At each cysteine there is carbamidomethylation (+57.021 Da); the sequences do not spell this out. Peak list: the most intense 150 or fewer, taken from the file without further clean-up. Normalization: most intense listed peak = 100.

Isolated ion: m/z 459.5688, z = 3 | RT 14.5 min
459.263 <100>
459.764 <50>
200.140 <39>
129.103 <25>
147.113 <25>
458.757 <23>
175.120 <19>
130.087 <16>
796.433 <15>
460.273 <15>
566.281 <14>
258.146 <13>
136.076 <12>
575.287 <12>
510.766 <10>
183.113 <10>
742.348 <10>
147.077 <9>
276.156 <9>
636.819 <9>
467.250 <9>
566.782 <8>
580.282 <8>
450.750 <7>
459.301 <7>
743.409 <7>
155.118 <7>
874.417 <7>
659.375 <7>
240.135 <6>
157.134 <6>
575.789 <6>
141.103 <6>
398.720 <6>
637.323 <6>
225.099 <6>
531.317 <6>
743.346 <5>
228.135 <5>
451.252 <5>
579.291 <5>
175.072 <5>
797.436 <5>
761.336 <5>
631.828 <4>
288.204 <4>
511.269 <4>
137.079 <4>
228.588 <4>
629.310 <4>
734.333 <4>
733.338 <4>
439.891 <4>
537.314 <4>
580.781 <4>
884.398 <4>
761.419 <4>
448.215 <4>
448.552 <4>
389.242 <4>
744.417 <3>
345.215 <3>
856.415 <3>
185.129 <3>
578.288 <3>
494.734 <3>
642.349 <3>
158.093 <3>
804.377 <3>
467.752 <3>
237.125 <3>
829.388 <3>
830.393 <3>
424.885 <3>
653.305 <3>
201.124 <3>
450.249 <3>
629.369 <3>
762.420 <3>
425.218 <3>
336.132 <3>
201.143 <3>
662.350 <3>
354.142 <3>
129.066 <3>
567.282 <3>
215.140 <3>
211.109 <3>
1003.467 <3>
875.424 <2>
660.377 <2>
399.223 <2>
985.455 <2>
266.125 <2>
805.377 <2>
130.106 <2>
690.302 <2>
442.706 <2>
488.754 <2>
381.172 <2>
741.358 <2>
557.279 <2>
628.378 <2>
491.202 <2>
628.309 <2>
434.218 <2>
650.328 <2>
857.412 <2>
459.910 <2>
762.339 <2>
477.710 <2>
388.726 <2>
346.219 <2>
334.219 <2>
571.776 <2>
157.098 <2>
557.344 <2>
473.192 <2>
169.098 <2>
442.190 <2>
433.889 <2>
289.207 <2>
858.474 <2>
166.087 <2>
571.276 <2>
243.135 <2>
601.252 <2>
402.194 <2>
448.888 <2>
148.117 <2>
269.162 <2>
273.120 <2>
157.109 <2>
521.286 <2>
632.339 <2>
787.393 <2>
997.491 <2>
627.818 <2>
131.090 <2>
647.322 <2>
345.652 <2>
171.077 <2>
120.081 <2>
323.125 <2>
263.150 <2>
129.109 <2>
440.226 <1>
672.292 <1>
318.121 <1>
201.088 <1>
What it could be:
1) NLESHHQAAIEK | very strong
Formula: C58H93N19O20; Calculated mass: 1375.6844 Da; Matched intensity: 33%; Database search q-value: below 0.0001; From protein: Pericentrin (PCNT, O95613); Organism: Homo sapiens; Order not fixed by the main ion series: none
Identified fragments:
y1-H2O+: 129.10
y1-NH3+: 130.09
y1-H2O+ isotope: 130.11
y1-NH3+ isotope: 131.09
y1+: 147.11
y1+ isotope: 148.12
a2+: 200.14
a2+ isotope: 201.14
b2-NH3+: 211.11
b2+: 228.14
y2-H2O+: 258.15
y2+: 276.16
internal-ESH-H2O: 336.13
internal-ESH: 354.14
y3+: 389.24
y7++: 398.72
y7++ isotope: 399.22
y8++: 467.25
y8++ isotope: 467.75
internal-ESHH: 491.20
b9++: 494.73
y9++: 510.77
y9++ isotope: 511.27
y5+: 531.32
y10-H2O++: 566.28
y10-H2O++ isotope: 566.78
y10-H2O++ 2nd isotope: 567.28
y10++: 575.29
y10++ isotope: 575.79
y11++: 631.83
y6-NH3+: 642.35
y6+: 659.38
y6+ isotope: 660.38
y7+: 796.43
y7+ isotope: 797.44

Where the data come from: Species: Homo sapiens. Sample details: material: stress granule immunoprecipitate; genotype: FUS P525L; treatment: anti-GFP pull-down (GFP-G3BP1); stress: sodium arsenite 0.5 mM. Digestion enzyme: trypsin. Precursors were fragmented using HCD; instrument: Orbitrap Exploris 480.